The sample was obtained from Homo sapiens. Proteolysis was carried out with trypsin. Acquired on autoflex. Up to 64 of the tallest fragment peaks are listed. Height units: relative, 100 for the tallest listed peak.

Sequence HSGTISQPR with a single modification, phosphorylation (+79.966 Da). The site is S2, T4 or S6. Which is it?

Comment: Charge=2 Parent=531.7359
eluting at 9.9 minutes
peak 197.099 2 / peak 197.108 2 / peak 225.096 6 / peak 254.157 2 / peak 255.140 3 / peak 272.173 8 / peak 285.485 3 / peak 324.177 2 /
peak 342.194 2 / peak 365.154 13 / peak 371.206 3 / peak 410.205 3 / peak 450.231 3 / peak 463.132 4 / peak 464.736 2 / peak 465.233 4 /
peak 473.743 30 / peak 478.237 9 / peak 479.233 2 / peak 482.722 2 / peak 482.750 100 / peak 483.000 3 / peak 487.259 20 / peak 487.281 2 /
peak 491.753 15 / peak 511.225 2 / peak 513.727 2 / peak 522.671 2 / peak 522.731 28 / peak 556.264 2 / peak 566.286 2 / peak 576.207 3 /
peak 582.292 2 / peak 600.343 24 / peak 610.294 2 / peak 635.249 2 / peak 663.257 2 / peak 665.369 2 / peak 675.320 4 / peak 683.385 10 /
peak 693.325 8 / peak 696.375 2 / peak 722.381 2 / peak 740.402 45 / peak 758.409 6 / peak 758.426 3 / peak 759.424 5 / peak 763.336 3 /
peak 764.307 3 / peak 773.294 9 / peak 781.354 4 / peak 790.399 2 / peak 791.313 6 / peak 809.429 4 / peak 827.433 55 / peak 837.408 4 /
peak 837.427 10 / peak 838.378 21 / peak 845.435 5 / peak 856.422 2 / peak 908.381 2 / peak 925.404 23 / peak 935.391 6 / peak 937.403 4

T4 fits b(2) at 225.096, y(6) at 781.354 and y(7) at 838.378; the alternative, S2, fails to. On the basis of b(4) at 463.132, y(4) at 487.259 and y(5) at 600.343, the site that fits is T4, not S6. Site: T4. Peptide: HSGT(ph)ISQPR.

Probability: 99%
Peak labels:
a(2)	197.10
b(2)	225.10
y(2)-NH3	255.14
y(2)	272.17
y(6)-H3PO4(2+)	342.19
b(4)-H3PO4	365.15
b(4)	463.13
b(5)-H3PO4	478.24
parent-H3PO4(2+)	482.75
y(4)	487.26
parent-H2O(2+)	522.73
b(5)	576.21
y(5)	600.34
a(6)	635.25
b(6)	663.26
y(6)-H3PO4	683.39
b(7)-H3PO4	693.33
y(7)-H3PO4	740.40
y(6)-H2O	763.34
b(7)-H2O	773.29
y(6)	781.35
b(8)-H3PO4	790.40
b(7)	791.31
y(8)-H3PO4	827.43
y(7)	838.38
y(8)-NH3	908.38
y(8)	925.40